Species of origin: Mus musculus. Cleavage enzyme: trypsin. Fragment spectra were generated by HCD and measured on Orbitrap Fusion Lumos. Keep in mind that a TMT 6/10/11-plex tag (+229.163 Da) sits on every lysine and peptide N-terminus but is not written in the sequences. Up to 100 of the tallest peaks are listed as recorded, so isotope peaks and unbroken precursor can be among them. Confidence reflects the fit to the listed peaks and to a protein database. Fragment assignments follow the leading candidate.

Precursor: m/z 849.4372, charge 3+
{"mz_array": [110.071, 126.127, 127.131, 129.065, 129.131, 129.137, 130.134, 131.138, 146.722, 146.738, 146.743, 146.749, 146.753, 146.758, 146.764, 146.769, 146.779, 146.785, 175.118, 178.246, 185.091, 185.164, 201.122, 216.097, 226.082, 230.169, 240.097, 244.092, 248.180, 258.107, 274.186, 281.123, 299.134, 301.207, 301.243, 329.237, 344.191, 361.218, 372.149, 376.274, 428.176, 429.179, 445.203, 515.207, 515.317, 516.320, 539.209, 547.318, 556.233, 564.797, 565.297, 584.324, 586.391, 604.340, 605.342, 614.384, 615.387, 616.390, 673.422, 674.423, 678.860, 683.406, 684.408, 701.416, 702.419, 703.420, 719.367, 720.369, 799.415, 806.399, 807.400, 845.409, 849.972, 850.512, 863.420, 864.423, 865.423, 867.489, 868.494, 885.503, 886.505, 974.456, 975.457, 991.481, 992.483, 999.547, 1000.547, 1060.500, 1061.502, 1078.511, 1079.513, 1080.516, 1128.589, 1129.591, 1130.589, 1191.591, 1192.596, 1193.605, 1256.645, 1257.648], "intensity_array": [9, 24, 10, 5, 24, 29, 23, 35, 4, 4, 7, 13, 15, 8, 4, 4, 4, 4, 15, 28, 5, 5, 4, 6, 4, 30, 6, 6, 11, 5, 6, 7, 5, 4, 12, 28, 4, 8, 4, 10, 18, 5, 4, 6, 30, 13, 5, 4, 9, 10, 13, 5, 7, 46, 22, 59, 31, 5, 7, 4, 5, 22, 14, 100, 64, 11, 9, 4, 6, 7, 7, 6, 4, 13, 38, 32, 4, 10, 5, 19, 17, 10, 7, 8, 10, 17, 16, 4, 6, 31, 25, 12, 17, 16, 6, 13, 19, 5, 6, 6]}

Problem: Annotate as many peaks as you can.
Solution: y1 +R 175.118, y2 +V 274.186, y3 +S 361.218, y5 +SV 547.318, y6 +G 604.340, y7 +N[+0.9840] 719.367, y8 +S 806.399, y9 +G 863.420, y10 +Q 991.481, y11 +S 1078.511, y12 +L 1191.591, b1 +V 329.237, b2 +W 515.317, b3 +V 614.384, b4 +S 701.416, b6 +PS 885.503, b7 +N 999.547, b8 +E 1128.589, b9 +Q 1256.645, y3-NH3 344.191, y9-H2O 845.409, y10-NH3 974.456, y11-H2O 1060.500, b4-H2O 683.406, b6-H2O 867.489, a1 301.243, a3 586.391, a4 673.422, internal SP 185.091, internal LS 201.122, internal SQ 216.097, internal NE-H2O 226.082, internal EQ-H2O 240.097, internal NE 244.092, internal EQ 258.107, internal PSN-H2O 281.123, internal PSN 299.134, internal NEQ 372.149, internal PSNE 428.176, internal PSNEQ 556.233, intact tag 230.169, reporter 126.127, reporter 127.131, reporter 129.131, reporter 129.137, reporter 130.134, reporter 131.138, internal PSNE iso1 429.179, b2 iso1 516.320, y6 iso1 605.342, b3 iso1 615.387, b3 iso2 616.390, a4 iso1 674.423, b4-H2O iso1 684.408, b4 iso1 702.419, b4 iso2 703.420, y7 iso1 720.369, y8 iso1 807.400, y9 iso1 864.423, y9 iso2 865.423, b6-H2O iso1 868.494, b6 iso1 886.505, y10-NH3 iso1 975.457, y10 iso1 992.483, b7 iso1 1000.547, y11 iso1 1079.513, y11 iso2 1080.516, b8 iso1 1129.591, b8 iso2 1130.589, y12 iso1 1192.596, y12 iso2 1193.605, b9 iso1 1257.648

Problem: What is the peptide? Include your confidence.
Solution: VWVSPSNEQVLSQGSN[+0.9840]GSVSVR (0.99)

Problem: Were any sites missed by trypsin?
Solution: Zero.

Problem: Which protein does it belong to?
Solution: Amphoterin-induced protein 1 (Amigo1, Q80ZD8), residues 300 to 321.

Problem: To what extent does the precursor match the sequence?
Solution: m/z (calc) = 849.4398; error = -3.0 ppm.